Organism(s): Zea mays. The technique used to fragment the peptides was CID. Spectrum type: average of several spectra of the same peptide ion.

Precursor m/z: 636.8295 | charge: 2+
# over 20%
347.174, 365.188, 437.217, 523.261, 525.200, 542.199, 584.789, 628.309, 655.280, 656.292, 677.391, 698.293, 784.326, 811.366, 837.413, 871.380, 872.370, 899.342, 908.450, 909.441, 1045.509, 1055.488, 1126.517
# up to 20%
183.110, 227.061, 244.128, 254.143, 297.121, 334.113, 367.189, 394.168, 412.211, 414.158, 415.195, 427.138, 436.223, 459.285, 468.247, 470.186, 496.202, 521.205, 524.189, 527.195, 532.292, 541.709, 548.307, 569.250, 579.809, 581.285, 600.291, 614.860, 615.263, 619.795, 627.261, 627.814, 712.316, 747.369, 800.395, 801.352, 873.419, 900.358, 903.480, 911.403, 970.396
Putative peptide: NLHAC(cam)FAGLAAK (high)
Mods: carbamidomethylation on C5
Molecular formula: C56H89N17O15S
Intensity explained: 41%
Backbone bonds with an ion: 9 of 11
Order not shown by the fragments: F6-A7, L9-A10
Identified fragments: b3-H2O 347.174 | b3 365.188 | b4 436.223 | y5 459.285 | y10++ 523.261 | y11++ 579.809 | p-H2O++ 627.814 | p-NH3++ 628.309 | y7 677.391 | y8 837.413 | b8 871.380 | b8 isotope 872.370 | y9 908.450 | y9 isotope 909.441 | y10 1045.509 | b10 1055.488 | b11 1126.517